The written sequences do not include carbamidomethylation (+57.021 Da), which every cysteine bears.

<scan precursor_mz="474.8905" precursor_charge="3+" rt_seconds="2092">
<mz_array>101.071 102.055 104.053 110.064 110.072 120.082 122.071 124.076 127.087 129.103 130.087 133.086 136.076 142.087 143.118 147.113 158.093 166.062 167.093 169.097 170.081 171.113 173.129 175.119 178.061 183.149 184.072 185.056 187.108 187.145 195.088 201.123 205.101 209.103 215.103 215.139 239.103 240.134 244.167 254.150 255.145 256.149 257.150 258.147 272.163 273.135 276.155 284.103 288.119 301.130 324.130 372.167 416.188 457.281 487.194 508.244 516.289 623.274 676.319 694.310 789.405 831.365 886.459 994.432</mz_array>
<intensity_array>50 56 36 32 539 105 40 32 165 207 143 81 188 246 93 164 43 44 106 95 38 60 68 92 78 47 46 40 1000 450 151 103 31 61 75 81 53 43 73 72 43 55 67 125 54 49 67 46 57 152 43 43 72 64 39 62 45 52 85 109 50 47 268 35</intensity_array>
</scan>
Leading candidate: DVTIYHADTMEK, very strong
Mods: none | Chemical formula: C61H95N15O22S | Precursor mass error: -0.0 ppm | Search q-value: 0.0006 | Protein match: Larval serum protein 1 alpha chain (Lsp1alpha, P11995) | Position in protein: 777-788 | Order not fixed by the main ion series: D1-V2, T3-I4, T9-M10
Annotated peaks: a_2 = 187.108 | H immonium = 110.072 | y_1-H2O = 129.103 | Y immonium = 136.076 | y_1 = 147.113 | y_1-NH3 = 130.087 | y_2-H2O = 258.147 | y_6 = 694.310 | b_2 = 215.103 | y_7 2+ = 416.188 | y_2 = 276.155 | y_4 = 508.244 | internal ADT = 288.119 | E immonium = 102.055 | y_5 = 623.274 | y_7 = 831.365 | internal HAD = 324.130 | internal YHA = 372.167 | internal YHAD = 487.194 | M immonium = 104.053 | y_8 = 994.432
Probable second peptide in the scan: NDLGHPLCNNLR/3 at m/z 474.90, with y_1 = 175.119 | y_4 = 516.289 | y_5 = 676.319 | y_6 = 789.405 | y_7 = 886.459

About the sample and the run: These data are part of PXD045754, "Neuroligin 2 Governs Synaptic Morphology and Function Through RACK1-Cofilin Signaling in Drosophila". Organism: Drosophila melanogaster. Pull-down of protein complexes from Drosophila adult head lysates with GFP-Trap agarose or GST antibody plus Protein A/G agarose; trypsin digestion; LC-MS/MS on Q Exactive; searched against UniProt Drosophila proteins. The sample: extract: affinity pull-down. The enzyme used for digestion was trypsin. Spectra were acquired by HCD fragmentation; the instrument was Q Exactive.